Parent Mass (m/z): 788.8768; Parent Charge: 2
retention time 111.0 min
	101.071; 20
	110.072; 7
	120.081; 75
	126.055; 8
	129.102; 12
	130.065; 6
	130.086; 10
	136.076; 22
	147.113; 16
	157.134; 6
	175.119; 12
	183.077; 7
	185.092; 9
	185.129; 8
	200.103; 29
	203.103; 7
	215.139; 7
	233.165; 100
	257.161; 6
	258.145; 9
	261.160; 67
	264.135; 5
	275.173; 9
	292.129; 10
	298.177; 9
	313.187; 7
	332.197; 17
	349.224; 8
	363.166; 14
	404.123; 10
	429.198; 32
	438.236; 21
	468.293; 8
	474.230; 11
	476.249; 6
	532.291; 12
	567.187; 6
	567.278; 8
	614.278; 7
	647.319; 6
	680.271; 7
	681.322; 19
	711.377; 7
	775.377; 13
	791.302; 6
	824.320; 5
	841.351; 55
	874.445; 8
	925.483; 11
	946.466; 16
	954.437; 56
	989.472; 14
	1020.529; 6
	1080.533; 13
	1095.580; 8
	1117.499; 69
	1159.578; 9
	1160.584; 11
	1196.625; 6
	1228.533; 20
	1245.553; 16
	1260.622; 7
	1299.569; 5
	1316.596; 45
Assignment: FLAQYLC[Carbamidomethyl]NEYQK [near certain]
Modifications: carbamidomethylation on C7; Elemental formula: C72H105N17O21S; Calculated monoisotopic mass: 1575.7392 Da; Mass error: -0.1 ppm; Matched intensity: 73%; Taxon: Homo sapiens; Measured neutral mass: 1575.739 Da; Order not fixed by the main ion series: F1-L2
Peak labels: immonium Q = 101.071 | immonium F = 120.081 | y1-H2O = 129.102 | y1-NH3 = 130.086 | immonium Y = 136.076 | y1 = 147.113 | internal-LA-CO = 157.134 | internal-LA = 185.129 | internal-AQ = 200.103 | a2 = 233.165 | y2-H2O = 257.161 | y2-NH3 = 258.145 | b2 = 261.160 | internal-QY-CO = 264.135 | y2 = 275.173 | internal-QY = 292.129 | internal-LAQ = 313.187 | b3 = 332.197 | internal-AQY = 363.166 | internal-C[Carbamidomethyl]NE = 404.123 | y3 = 438.236 | internal-LAQY = 476.249 | internal-C[Carbamidomethyl]NEY = 567.187 | y4 = 567.278 | y9-H2O^2 = 614.278 | y5 = 681.322 | y6-NH3 = 824.320 | y6 = 841.351 | y7 = 954.437 | y8 = 1117.499 | y9-NH3 = 1228.533 | y9 = 1245.553 | y10-NH3 = 1299.569 | y10 = 1316.596

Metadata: The sample was sourced from Homo sapiens. Sample details: material: stimulated saliva; extract: LysC and trypsin digest; method: nano-LC C18 reversed phase, Q Exactive HF, top12 DDA HCD. Peptides were fragmented with HCD.